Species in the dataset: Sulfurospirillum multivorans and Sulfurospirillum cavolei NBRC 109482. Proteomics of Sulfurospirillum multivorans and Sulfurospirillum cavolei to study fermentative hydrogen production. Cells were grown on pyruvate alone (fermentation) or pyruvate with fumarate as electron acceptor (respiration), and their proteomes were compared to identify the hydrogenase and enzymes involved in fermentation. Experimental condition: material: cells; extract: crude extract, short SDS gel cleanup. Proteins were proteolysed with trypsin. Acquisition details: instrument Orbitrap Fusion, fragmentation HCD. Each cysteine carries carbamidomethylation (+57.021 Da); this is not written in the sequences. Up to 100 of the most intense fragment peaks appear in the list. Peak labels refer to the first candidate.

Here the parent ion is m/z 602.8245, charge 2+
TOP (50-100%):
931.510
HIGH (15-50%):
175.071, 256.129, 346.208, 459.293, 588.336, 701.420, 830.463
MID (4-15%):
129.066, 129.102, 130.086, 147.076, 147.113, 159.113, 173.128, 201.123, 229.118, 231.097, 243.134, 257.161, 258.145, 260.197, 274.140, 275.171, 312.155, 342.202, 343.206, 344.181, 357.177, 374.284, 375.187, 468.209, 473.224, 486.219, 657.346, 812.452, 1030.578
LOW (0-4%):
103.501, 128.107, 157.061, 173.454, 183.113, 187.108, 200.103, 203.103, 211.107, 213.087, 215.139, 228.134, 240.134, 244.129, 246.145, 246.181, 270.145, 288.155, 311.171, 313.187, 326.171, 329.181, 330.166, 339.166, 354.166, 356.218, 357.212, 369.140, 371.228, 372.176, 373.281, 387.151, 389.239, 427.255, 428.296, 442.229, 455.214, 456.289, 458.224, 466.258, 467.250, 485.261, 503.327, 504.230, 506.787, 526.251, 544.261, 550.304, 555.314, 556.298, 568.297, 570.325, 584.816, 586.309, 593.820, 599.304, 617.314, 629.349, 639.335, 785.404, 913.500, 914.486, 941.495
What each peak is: 931.510 (y8) | 701.420 (y6) | 830.463 (y7) | 256.129 (b3-H2O) | 588.336 (y5) | 346.208 (y3) | 175.071 (b2) | 459.293 (y4) | 1030.578 (y9) | 201.123 (internal VT) | 147.076 (a2) | 275.171 (y2) | 147.113 (y1) | 231.097 (internal TE) | 258.145 (y2-NH3) | 375.187 (b4) | 344.181 (internal TEI) | 357.177 (b4-H2O) | 129.102 (y1-H2O) | 173.128 (internal VT-CO) | 274.140 (b3) | 486.219 (b5-H2O) | 473.224 (internal TEIE) | 257.161 (y2-H2O) | 812.452 (y7-H2O) | 243.134 (internal EI) | 130.086 (y1-NH3) | 159.113 (internal SV-CO) | 312.155 (internal VTE-H2O) | 183.113 (internal VT-H2O) | 203.103 (internal TE-CO) | 913.500 (y8-H2O) | 570.325 (y5-H2O) | 506.787 (y9-H2O++) | 157.061 (b2-H2O) | 215.139 (internal EI-CO) | 504.230 (b5) | 372.176 (internal EIE) | 200.103 (internal AQ) | 330.166 (internal VTE) | 356.218 (internal IEL) | 593.820 (precursor-H2O++) | 550.304 (y10-H2O++) | 270.145 (internal SVT-H2O) | 313.187 (internal LAQ) | 213.087 (internal TE-H2O) | 288.155 (internal SVT) | 187.108 (internal SV) | 599.304 (b6-H2O) | 914.486 (y8-NH3) | 485.261 (internal EIEL) | 329.181 (y3-NH3) | 354.166 (internal EIE-H2O) | 427.255 (internal IELA) | 466.258 (y8++) | 617.314 (b6) | 442.229 (internal ELAQ) | 246.145 (a3) | 326.171 (internal TEI-H2O)
Candidates:
  SSVTEIELAQK	0.99
Modifications: none
Mass error: -0.2 ppm
Matched intensity: 82%
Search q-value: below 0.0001
Organism: Sulfurospirillum multivorans
Precursor neutral mass: 1203.634 Da
Order taken from the database: none